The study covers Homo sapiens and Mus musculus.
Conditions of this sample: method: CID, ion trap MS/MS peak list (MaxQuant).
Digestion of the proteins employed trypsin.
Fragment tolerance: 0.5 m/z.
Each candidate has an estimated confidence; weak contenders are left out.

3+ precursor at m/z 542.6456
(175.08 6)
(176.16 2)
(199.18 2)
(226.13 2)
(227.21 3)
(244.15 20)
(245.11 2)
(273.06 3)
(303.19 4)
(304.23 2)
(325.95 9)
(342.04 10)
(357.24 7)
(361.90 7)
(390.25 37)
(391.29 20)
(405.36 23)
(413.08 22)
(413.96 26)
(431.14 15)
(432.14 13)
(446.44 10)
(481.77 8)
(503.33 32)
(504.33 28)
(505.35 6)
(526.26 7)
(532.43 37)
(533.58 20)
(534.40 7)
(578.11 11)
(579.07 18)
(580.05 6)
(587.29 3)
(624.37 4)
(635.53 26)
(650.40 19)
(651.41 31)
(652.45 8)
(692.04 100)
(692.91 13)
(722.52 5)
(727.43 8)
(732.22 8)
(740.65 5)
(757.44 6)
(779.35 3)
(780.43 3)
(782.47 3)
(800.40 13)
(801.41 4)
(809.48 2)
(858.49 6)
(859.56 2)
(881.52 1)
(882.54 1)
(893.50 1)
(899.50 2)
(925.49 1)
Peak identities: 244.15 y2, 357.24 y3, 800.40 y7, 899.50 y8, 727.43 b6, 413.96 b7(2+), 579.07 b10(2+), 635.53 b11(2+), 692.04 b12(2+), 740.65 b13(2+), 782.47 y7-H2O, 809.48 b7-NH3, 801.41 y7 M+1
Candidates, best first:
1) (carb)-KIDQKAVDSQILPK: 40%
2) KIDQK(carb)AVDSQILPK: 20%
3) K(carb)IDQKAVDSQILPK: 20%
The fragments leave the site open.
Measured neutral mass: 1624.915 Da